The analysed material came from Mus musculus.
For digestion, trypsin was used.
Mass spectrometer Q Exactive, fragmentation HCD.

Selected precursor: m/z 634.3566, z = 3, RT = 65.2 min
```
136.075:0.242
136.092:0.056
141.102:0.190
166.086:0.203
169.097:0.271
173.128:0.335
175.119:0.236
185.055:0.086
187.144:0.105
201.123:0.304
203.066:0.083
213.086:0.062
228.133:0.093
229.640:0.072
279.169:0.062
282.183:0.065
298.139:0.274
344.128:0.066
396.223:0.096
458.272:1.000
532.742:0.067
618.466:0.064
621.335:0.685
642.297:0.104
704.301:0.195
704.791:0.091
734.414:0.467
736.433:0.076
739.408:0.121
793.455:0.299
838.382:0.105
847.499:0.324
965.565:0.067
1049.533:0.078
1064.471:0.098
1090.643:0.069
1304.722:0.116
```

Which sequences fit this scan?
DSLPALNTK(gg)ILYPSVR
Reliability: very strong, 99%

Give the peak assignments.
y4 = 458.272 | y5 = 621.335 | y6 = 734.414 | SL-CO internal = 173.128 | y7 = 847.499 | SL internal = 201.123 | y13^2+ = 793.455 | b3-H2O = 298.139 | PA internal = 169.097 | immonium Y = 136.075 | y1 = 175.119 | PA-CO internal = 141.102 | PALNTK(gg) internal = 739.408 | y10 = 1304.722 | PALN internal = 396.223 | LN internal = 228.133 | b2-H2O = 185.055 | b2 = 203.066 | y4^2+ = 229.640 | LPA internal = 282.183

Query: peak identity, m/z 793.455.
m/z 793.455, ion y13^2+, the last 13 residues (PALNTKILYPSVR), charge 2+.

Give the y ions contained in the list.
y1, y4, y5, y6, y7, y10 and y13.